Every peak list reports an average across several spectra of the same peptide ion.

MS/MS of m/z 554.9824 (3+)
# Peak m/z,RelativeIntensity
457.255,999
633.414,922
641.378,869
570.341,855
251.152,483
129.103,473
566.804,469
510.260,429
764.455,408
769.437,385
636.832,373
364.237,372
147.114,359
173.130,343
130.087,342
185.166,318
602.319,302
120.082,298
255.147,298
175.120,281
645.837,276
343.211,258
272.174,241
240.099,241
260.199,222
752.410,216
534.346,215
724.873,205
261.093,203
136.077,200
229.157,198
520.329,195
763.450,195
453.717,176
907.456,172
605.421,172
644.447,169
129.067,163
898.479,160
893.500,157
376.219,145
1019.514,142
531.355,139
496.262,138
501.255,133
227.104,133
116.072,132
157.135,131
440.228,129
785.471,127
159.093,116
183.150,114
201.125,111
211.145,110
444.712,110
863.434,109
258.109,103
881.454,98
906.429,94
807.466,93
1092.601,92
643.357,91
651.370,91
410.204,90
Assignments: 147.114 = y1, 260.199 = y2, 531.355 = y5, 763.450 = y14++, 410.204 = b7++, 906.429 = b8, 453.717 = b8++, 1019.514 = b9, 510.260 = b9++, 566.804 = b10++, 602.319 = b11++, 645.837 = b12++, 129.103 = y1-H2O, 130.087 = y1-NH3, 444.712 = b8-H2O++, 501.255 = b9-H2O++, 636.832 = b12-H2O++, 120.082 = imm(F), 136.077 = imm(Y)
Possible identities:
1. HYRFGASSLLASLLK: very strong
Order not shown by the fragments: Y2-S7

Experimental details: This one is from Escherichia coli. Which fragmentation method? HCD.